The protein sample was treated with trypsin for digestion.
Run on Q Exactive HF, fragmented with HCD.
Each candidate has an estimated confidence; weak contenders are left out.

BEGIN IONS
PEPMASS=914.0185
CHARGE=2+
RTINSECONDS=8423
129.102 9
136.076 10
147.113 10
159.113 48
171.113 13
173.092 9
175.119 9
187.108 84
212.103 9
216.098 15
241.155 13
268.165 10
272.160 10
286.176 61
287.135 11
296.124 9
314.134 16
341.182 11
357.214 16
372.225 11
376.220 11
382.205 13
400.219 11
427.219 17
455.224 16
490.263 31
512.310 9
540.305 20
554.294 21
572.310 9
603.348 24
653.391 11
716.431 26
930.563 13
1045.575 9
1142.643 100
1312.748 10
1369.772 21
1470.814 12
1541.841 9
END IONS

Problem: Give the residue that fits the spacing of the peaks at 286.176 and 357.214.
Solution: Peak-to-peak difference 71.038; matches alanine (A), residue mass 71.037.

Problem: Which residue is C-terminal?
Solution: That is lysine (K).

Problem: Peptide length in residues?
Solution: It has 19 residues.

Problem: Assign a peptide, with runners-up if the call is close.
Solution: SVVATGGLPDTILLNSAAK (confidence 99%)

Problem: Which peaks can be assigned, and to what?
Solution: 147.11 is y1, 376.22 is y4, 490.26 is y5, 603.35 is y6, 716.43 is y7, 930.56 is y9, 1142.64 is y11, 1312.75 is y13, 1369.77 is y14, 1470.81 is y15, 187.11 is b2, 286.18 is b3, 357.21 is b4, 572.31 is b7, 129.10 is y1-18, 272.16 is y3-17, 268.17 is b3-18, 554.29 is b7-18, 159.11 is a2, 171.11 is internal VA, 173.09 is internal AT, 216.10 is internal TGG, 287.14 is internal ATGG, 296.12 is internal PDT-18, 314.13 is internal PDT, 427.22 is internal LPDT, 540.31 is internal PDTIL, 653.39 is internal PDTILL

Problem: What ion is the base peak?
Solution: Peak at m/z 1142.643, assigned y11: the last 11 residues (PDTILLNSAAK), charge 1+.

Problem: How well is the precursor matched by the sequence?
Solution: Theoretical m/z 914.0147; mass error +4.1 ppm.

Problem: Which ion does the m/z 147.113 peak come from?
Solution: m/z 147.113 is labelled y1, which refers to the last residue (K), charge 1+.